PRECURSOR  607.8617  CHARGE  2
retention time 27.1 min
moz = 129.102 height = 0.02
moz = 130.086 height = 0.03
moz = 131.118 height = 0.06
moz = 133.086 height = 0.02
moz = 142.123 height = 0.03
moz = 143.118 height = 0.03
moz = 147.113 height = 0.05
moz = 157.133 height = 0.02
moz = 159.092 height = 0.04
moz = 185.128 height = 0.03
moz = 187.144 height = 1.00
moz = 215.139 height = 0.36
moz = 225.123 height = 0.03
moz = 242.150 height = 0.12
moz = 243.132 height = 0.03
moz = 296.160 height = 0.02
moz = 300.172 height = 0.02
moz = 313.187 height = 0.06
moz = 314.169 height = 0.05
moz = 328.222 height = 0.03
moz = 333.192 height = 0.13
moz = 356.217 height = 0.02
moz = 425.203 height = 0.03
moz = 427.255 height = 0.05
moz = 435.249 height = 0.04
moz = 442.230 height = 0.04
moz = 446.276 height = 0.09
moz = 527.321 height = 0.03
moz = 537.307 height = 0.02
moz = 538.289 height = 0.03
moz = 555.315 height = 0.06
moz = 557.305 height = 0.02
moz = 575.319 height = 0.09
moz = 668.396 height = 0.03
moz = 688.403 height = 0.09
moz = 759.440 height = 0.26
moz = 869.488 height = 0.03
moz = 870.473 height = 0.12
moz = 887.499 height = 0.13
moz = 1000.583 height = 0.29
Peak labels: y1-H2O (129.102), y1-NH3 (130.086), y1 (147.113), int(AI-CO) (157.133), imm. W (159.092), int(AI) (185.128), a2 (187.144), b2 (215.139), int(IE-H2O) (225.123), int(LQ) (242.150), int(IE) (243.132), int(AIE-H2O) (296.160), int(LW) (300.172), int(LQA) (313.187), int(AIE) (314.169), b3 (328.222), y2 (333.192), int(IEL) (356.217), int(AIEL) (427.255), y7-H2O^2+ (435.249), int(QAIE) (442.230), y3 (446.276), b5 (527.321), y4-H2O (557.305), y4 (575.319), y5 (688.403), y6 (759.440), y7-H2O (869.488), y7-NH3 (870.473), y7 (887.499), y8 (1000.583)
Peptide: TILQAIELWK
Chance of being right: 99%
Modifications: none | Chemical formula: C58H95N13O15 | Theoretical neutral mass: 1213.7071 Da | Share of listed intensity explained: 91% | Residues whose order the peaks leave open: T1-I2

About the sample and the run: Digest: trypsin. Mass spectrometer: Q Exactive HF. Fragmentation method: HCD.